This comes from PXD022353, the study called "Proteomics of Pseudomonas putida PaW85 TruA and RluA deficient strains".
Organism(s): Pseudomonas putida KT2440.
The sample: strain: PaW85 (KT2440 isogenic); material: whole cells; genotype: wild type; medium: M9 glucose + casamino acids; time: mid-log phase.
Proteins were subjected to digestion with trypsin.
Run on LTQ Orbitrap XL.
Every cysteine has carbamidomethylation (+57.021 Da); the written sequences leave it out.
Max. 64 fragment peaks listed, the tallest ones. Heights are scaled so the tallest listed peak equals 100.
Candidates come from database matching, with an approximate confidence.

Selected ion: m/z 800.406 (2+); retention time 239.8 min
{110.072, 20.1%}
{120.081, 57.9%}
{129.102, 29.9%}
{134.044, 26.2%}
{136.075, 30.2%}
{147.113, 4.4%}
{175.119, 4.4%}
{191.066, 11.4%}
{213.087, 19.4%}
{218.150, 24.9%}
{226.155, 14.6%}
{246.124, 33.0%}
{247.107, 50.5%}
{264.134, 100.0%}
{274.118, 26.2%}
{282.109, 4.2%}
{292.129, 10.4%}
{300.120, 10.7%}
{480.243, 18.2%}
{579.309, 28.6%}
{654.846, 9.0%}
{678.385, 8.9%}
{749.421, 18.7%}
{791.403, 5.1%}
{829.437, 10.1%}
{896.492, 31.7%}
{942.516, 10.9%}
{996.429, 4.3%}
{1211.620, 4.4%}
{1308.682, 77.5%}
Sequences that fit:
* QYPDSLFAVVFDAK (99%)
Elemental formula: C76H110N16O22; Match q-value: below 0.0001; Source protein: DNA polymerase I (polA, Q88RK6); Residues: 49-62; Observed mass: 1598.797 Da; Residues the ladder does not order: Q1-Y2, D4-L6, F11-D12
Assignments:
120.08: immonium F
129.10: y1-H2O
136.08: immonium Y
147.11: y1
213.09: internal-PD
218.15: y2
264.13: a2
274.12: b2-H2O
282.11: internal-PDS-H2O
292.13: b2
300.12: internal-PDS
480.24: y4
579.31: y5
654.85: y12²⁺
678.39: y6
749.42: y7
791.40: precursor-H2O²⁺
896.49: y8
1211.62: y11
1308.68: y12